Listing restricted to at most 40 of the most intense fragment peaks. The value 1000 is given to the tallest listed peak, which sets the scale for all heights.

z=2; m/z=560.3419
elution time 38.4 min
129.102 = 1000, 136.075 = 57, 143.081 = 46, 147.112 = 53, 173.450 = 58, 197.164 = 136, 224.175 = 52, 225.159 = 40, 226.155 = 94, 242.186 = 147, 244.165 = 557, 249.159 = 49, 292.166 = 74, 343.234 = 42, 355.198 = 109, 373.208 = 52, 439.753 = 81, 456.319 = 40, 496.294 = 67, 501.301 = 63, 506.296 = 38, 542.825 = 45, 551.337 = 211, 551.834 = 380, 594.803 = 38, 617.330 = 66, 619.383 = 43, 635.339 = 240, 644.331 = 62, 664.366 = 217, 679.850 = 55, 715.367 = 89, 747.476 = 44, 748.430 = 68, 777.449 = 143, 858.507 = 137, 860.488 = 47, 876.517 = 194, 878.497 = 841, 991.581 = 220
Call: KITIYKEPK
Certainty: 99%
Calculated mass: 1118.6699 Da; Explained intensity: 84%; Bonds covered: 8 of 8; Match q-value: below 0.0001; Neutral mass: 1118.669 Da
Fragment matches: [(129.10, "y1-H2O"), (136.08, "imm Y"), (147.11, "y1"), (224.18, "b2-H2O"), (225.16, "b2-NH3"), (226.16, "y2-H2O"), (242.19, "b2"), (244.17, "y2"), (292.17, "internal-YK"), (343.23, "b3"), (355.20, "y3-H2O"), (373.21, "y3"), (439.75, "y7++"), (456.32, "b4"), (496.29, "y8++"), (501.30, "y4"), (506.30, "internal-TIYK"), (551.34, "precursor-H2O++"), (551.83, "precursor-NH3++"), (619.38, "b5"), (664.37, "y5"), (747.48, "b6"), (777.45, "y6"), (858.51, "b7-H2O"), (860.49, "y7-H2O"), (876.52, "b7"), (878.50, "y7"), (991.58, "y8")]

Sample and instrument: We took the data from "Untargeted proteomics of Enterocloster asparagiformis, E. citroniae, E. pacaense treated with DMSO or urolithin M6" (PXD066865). Sample details: material: cell lysate; treatment: vehicle (DMSO); time: 4 h. Proteolysis was carried out with trypsin. Data acquired on Orbitrap Fusion.